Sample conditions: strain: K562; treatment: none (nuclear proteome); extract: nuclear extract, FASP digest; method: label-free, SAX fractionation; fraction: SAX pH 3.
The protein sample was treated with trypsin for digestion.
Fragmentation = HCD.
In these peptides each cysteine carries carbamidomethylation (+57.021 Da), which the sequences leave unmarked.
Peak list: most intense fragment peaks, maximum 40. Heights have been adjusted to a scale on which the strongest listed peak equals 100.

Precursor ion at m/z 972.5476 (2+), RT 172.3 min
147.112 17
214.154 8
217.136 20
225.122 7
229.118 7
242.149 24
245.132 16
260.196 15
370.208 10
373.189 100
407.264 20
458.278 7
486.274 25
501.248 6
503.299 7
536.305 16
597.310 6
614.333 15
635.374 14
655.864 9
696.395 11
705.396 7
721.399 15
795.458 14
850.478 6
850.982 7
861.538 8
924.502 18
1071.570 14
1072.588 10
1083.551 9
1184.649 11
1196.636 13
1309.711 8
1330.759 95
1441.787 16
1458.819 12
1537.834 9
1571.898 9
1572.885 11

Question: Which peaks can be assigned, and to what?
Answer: 147.112: y1 +K, 260.196: y2 +I, 407.264: y3 +F, 536.305: y4 +E, 635.374: y5 +V, 861.538: y7 +II, 1330.759: y11, 1458.819: y12 +Q, 1571.898: y13 +I, 850.478: y14++ +Q, 245.132: b2 +ML, 373.189: b3 +Q, 486.274: b4 +I, 614.333: b5 +Q, 1083.551: b9, 1196.636: b10 +I, 1309.711: b11 +I, 1537.834: b13 +VE, 1441.787: y12-NH3, 721.399: y12-NH3++, 597.310: b5-NH3, 217.136: a2, 458.278: a4, 214.154: LQ-CO internal, 229.118: DI internal, 242.149: LQ internal, 370.208: QIQ internal, 696.395: PEKDII internal, 850.982: y14++ 13C

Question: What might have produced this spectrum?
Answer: MLQIQPEKDIIVEFIK
Confidence: firm, 99%
Also possible: none close

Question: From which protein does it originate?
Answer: Pre-mRNA-splicing factor 38A (PRPF38A, Q8NAV1), residues 77 to 92.

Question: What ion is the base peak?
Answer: Identity of m/z 373.189: b3 - the first 3 residues (MLQ), charge 1+.

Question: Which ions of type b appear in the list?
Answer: b2, b3, b4, b5, b9, b10, b11 and b13.

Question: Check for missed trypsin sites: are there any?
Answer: The number of missed sites is 1: after K8.